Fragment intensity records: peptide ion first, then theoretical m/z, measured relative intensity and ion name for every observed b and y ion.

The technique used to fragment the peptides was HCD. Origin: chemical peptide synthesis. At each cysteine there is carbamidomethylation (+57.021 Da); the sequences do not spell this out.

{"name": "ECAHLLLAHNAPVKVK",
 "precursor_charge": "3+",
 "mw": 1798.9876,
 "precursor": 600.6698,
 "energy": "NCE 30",
 "mz": [147.11, 246.18, 290.08, 361.12, 374.28, 378.24, 419.22, 446.77, 473.34, 482.29, 498.18, 523.27, 538.83, 570.40, 580.29, 611.26, 615.81, 641.43, 651.92, 664.33, 713.87, 720.45, 724.34, 755.48, 755.96, 777.91, 827.45, 835.98, 837.43, 892.54, 908.47, 963.57, 1076.66, 1159.57, 1189.74, 1230.60],
 "intensity": [80.9, 54.2, 38.9, 9.4, 22.0, 1.9, 2.1, 66.6, 1.9, 20.6, 28.6, 43.4, 21.1, 100.0, 59.1, 31.9, 48.5, 58.3, 61.4, 10.1, 34.1, 58.3, 30.0, 99.5, 78.3, 20.6, 30.6, 9.5, 30.9, 17.2, 63.1, 9.7, 8.7, 3.1, 5.5, 11.2],
 "ann": ["y1", "y2", "b2", "b3", "y3", "y7++", "b7++", "y8++", "y4", "y9++", "b4", "b9++", "y10++", "y5", "b10++", "b5", "b11++", "y6", "y12++", "b12++", "b13++", "y13++", "b6", "y7", "y14++", "b14++", "b15++", "y15++", "b7", "y8", "b8", "y9", "y10", "b10", "y11", "b11"]}

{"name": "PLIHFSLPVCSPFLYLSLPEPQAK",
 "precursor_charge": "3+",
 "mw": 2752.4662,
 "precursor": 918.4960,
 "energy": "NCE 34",
 "mz": [147.11, 211.14, 218.15, 324.23, 348.20, 443.26, 453.27, 461.29, 502.80, 608.36, 626.33, 669.36, 695.39, 748.39, 782.44, 808.47, 869.47, 982.56, 1004.59, 1145.62, 1251.66, 1495.78],
 "intensity": [17.8, 29.1, 7.4, 7.0, 7.0, 96.7, 6.8, 5.8, 9.3, 15.2, 6.9, 100.0, 8.8, 11.5, 22.0, 30.8, 34.9, 19.5, 17.0, 19.3, 14.9, 9.2],
 "ann": ["y1", "b2", "y2", "b3", "b6++", "y4", "b8++", "b4", "b9++", "b5", "b11++", "y6", "b6", "b13++", "y7", "b7", "y8", "y9", "b9", "y10", "b11", "b13"]}

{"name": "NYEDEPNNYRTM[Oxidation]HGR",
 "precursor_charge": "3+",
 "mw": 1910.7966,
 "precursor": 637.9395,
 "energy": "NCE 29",
 "mz": [175.12, 278.11, 369.20, 387.20, 407.16, 468.73, 522.18, 582.77, 617.28, 631.30, 695.82, 753.33, 817.85, 899.38],
 "intensity": [4.0, 20.3, 2.3, 2.7, 9.9, 3.6, 2.6, 2.9, 3.9, 74.5, 48.5, 66.9, 100.0, 10.3],
 "ann": ["y1", "b2", "y3", "y6++", "b3", "y7++", "b4", "y9++", "y5", "y10++", "y11++", "y12++", "y13++", "y14++"]}

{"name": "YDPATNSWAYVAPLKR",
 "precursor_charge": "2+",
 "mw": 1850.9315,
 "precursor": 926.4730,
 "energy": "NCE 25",
 "mz": [175.12, 303.21, 447.19, 513.35, 548.24, 584.39, 683.46, 703.38, 787.43, 844.94, 917.56, 935.39, 1006.43, 1103.64, 1190.67, 1304.71, 1405.76, 1573.85],
 "intensity": [4.8, 1.1, 1.2, 9.9, 2.3, 10.9, 6.6, 4.2, 100.0, 4.1, 5.8, 2.0, 2.2, 7.8, 7.5, 6.6, 5.9, 1.5],
 "ann": ["y1", "y2", "b4", "y4", "b5", "y5", "y6", "y12++", "y14++", "y15++", "y8", "b8", "b9", "y9", "y10", "y11", "y12", "y14"]}

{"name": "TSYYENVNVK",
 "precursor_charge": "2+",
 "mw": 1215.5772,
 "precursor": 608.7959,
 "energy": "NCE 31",
 "mz": [147.11, 189.09, 246.18, 352.15, 360.22, 433.22, 459.29, 514.76, 573.34, 644.26, 702.38, 758.30, 857.37, 865.44, 971.41, 1028.50, 1070.48, 1115.54],
 "intensity": [15.9, 58.8, 9.9, 13.3, 42.4, 8.1, 16.6, 8.4, 39.6, 0.4, 85.4, 0.4, 0.8, 100.0, 0.2, 49.0, 2.7, 9.2],
 "ann": ["y1", "b2", "y2", "b3", "y3", "y7++", "y4", "y8++", "y5", "b5", "y6", "b6", "b7", "y7", "b8", "y8", "b9", "y9"]}

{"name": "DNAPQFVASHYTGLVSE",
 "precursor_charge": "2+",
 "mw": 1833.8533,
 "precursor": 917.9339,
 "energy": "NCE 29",
 "mz": [148.06, 230.08, 235.09, 301.11, 334.16, 398.17, 447.24, 504.27, 526.23, 605.31, 666.30, 673.29, 694.82, 751.36, 767.88, 768.38, 772.36, 800.89, 843.40, 844.41, 905.44, 930.43, 992.47, 1063.51, 1067.49, 1162.57, 1230.55, 1309.64, 1331.60, 1388.62, 1501.71, 1534.75],
 "intensity": [25.6, 93.5, 100.0, 32.8, 21.4, 2.4, 1.5, 3.4, 4.3, 4.5, 2.6, 11.9, 12.2, 15.8, 20.6, 12.6, 13.2, 5.8, 4.8, 5.4, 7.0, 11.8, 10.7, 18.9, 3.8, 14.2, 4.9, 12.6, 6.7, 6.5, 6.5, 4.0],
 "ann": ["y1", "b2", "y2", "b3", "y3", "b4", "y4", "y5", "b5", "y6", "b12++", "b6", "b13++", "b14++", "y14++", "y7", "b7", "b15++", "b8", "b16++", "y8", "b9", "y9", "y10", "b10", "y11", "b11", "y12", "b12", "b13", "b14", "y14"]}

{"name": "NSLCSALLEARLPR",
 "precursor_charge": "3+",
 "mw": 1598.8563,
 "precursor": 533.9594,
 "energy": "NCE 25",
 "mz": [202.08, 272.17, 306.70, 315.17, 371.22, 385.26, 427.76, 475.20, 484.31, 519.82, 563.34, 612.39, 643.36, 699.90, 743.41],
 "intensity": [12.6, 0.3, 1.9, 8.9, 1.1, 0.3, 2.3, 1.1, 4.6, 8.3, 35.2, 0.6, 100.0, 52.6, 8.9],
 "ann": ["b2", "y2", "y5++", "b3", "y6++", "y3", "y7++", "b4", "y8++", "y9++", "y10++", "y5", "y11++", "y12++", "y13++"]}